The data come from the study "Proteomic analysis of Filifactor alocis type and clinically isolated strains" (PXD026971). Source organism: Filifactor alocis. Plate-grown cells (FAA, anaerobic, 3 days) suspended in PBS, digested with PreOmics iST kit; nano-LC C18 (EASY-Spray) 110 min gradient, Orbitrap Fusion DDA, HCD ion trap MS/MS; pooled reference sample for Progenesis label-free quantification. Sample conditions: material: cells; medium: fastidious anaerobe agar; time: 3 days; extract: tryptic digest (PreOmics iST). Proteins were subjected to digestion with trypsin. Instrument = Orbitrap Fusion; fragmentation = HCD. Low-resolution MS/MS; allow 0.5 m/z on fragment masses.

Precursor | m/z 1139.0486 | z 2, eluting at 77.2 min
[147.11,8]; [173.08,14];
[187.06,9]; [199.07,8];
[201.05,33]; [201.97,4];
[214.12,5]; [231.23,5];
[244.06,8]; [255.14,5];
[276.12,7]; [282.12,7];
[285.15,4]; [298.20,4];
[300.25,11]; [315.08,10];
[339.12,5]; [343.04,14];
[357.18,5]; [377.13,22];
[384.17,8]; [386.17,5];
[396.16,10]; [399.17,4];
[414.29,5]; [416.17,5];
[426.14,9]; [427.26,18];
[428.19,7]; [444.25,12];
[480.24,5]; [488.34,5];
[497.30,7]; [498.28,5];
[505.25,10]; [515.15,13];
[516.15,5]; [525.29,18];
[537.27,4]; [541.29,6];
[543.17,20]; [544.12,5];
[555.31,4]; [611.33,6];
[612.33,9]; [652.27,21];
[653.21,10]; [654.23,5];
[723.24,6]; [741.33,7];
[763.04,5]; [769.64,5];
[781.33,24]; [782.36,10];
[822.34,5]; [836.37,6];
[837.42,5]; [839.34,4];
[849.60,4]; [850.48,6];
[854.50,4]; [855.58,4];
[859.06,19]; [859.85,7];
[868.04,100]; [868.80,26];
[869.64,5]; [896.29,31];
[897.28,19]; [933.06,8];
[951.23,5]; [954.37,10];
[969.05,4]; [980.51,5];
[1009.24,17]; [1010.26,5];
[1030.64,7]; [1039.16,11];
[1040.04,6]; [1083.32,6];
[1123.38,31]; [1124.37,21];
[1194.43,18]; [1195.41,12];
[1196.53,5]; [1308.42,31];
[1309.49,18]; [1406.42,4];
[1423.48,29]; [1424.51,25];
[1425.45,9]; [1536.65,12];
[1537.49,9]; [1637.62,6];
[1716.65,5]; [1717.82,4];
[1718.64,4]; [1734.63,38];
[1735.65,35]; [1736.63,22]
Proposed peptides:
- SLVGGEPTLDNANIDEFQTEK (confidence 0.99)
Formula: C97H153N25O38 | Mass error: +0.8 ppm | Matched intensity: 67% | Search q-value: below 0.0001
Matched peaks: 147.11 y1, 173.08 a2, 201.05 b2, 276.12 y2, 282.12 b3-H2O, 300.25 b3, 339.12 b4-H2O, 357.18 b4, 377.13 y3, 386.17 a5, 396.16 b5-H2O, 505.25 y4, 515.15 a6, 525.29 b6-H2O, 543.17 b6, 544.12 b6 M+1, 612.33 a7, 652.27 y5, 653.21 y5 M+1, 723.24 b8-H2O, 741.33 b8, 781.33 y6, 782.36 y6 M+1, 836.37 b9-H2O, 868.04 y15++, 896.29 y7, 897.28 y7 M+1, 1009.24 y8, 1010.26 y8 M+1, 1039.16 y19++, 1083.32 b11, 1123.38 y9, 1124.37 y9 M+1, 1194.43 y10, 1195.41 y10 M+1, 1308.42 y11, 1309.49 y11 M+1, 1406.42 y12-NH3, 1423.48 y12, 1424.51 y12 M+1, 1536.65 y13, 1537.49 y13 M+1, 1637.62 y14, 1716.65 y15-H2O, 1717.82 y15-H2O M+1, 1734.63 y15, 1735.65 y15 M+1